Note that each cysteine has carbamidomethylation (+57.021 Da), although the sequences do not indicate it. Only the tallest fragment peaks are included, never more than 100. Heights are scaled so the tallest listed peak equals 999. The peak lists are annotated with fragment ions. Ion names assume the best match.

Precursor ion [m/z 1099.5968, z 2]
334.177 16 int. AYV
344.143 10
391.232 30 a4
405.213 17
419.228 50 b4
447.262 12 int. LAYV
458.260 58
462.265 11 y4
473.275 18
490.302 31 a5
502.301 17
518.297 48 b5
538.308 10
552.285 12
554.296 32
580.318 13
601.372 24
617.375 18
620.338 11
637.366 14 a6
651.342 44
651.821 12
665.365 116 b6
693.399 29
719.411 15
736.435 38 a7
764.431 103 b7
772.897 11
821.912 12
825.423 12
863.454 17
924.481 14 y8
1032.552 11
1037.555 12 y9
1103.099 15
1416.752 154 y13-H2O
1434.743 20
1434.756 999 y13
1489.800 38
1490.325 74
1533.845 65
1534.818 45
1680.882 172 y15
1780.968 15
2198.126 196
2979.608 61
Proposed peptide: ALAYVFVPSNVIAEYVLSSR
P(correct): 0.90
Formula: C103H160N24O29; Calculated mass: 2197.1783 Da; Precursor mass error: +0.3 ppm; Share of listed intensity explained: 66%; Bonds covered: 7 of 19; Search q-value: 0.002; From protein: Perilipin (NEMVEDRAFT_v1g237612, A7SZB9); Position in protein: 313-332; Taxon: Nematostella vectensis; Observed mass: 2197.179 Da; Order not fixed by the main ion series: A1-Y4, P8-V11, A13-V16, L17-R20

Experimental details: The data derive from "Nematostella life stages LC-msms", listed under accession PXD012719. Sample origin: Nematostella vectensis. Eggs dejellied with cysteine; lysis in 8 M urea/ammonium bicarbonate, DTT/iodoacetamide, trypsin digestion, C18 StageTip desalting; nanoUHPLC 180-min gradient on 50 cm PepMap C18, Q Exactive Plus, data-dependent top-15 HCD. The proteins were cleaved with trypsin. Where isotope peaks gave a fragment's charge, it was converted to its singly charged m/z.